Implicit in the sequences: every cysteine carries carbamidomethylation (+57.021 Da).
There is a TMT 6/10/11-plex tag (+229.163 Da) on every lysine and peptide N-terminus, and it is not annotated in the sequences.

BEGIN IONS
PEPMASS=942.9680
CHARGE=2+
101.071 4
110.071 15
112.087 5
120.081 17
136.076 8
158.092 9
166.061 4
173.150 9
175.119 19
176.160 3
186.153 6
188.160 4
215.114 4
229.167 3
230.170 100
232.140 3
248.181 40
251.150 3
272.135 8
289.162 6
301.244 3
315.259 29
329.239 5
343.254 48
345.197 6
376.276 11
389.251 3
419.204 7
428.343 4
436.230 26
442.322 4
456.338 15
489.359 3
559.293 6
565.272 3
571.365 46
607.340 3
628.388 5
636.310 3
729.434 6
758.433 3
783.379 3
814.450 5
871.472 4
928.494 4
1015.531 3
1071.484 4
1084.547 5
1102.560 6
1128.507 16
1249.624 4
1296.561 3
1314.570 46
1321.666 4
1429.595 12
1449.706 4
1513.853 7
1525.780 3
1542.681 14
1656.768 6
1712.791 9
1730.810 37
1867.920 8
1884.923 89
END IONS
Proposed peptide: LLDGEGGGSSFAEFGGR
Estimated confidence: 0.99
Alternatives: none found
Mods: only the fixed ones; Formula: C79[13C]4H126N21[15N]O28; Monoisotopic mass: 1883.9216 Da; Intensity explained: 72%; Bond coverage: 16 of 16; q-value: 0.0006; Observed mass: 1883.921 Da; Stretches of unproven order: none
What each peak is: 112.09 R-NH3 immonium | 120.08 F immonium | 158.09 y1-NH3 | 175.12 y1 | 215.11 y2-NH3 | 230.17 intact tag | 232.14 y2 | 272.14 y3-NH3 | 289.16 y3 | 315.26 a1 | 343.25 b1 | 419.20 y4-NH3 | 428.34 a2 | 436.23 y4 | 456.34 b2 | 565.27 y5 | 571.37 b3 | 628.39 b4 | 636.31 y6 | 783.38 y7 | 814.45 b6 | 871.47 b7 | 928.49 b8 | 1015.53 b9 | 1071.48 y11 | 1084.55 b10-H2O | 1102.56 b10 | 1128.51 y12 | 1249.62 b11 | 1296.56 y14-H2O | 1314.57 y14 | 1429.60 y15 | 1449.71 b13 | 1542.68 y16 | 1884.92 precursor

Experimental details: The biological source of the sample is Homo sapiens. Recorded for this sample: material: esophageal biopsy; multiplexed: Barrett's esophagus, paired adjacent normal and non-Barrett's control biopsies. The protease here was trypsin. Recorded on Q Exactive HF-X. Where isotope peaks gave a fragment's charge, it was converted to its singly charged m/z.